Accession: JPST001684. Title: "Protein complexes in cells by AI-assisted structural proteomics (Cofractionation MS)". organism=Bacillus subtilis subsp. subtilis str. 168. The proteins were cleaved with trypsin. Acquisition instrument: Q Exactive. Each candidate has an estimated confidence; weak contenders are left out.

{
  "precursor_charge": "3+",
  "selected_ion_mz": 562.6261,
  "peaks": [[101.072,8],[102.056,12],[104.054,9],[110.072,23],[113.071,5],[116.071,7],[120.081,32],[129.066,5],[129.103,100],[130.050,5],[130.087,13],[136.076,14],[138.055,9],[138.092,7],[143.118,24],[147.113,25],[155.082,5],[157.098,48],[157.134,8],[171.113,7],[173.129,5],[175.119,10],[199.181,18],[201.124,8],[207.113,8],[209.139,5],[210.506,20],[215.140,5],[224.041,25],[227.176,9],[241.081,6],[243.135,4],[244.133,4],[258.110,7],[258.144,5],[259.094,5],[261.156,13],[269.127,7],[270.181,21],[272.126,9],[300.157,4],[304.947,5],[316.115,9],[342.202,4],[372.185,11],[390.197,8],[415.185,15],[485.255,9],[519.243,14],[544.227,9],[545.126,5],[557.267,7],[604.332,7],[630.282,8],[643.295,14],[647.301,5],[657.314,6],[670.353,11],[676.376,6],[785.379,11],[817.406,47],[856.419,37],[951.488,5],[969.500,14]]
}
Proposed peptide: no peptide assigned
Neutral mass: 1684.856 Da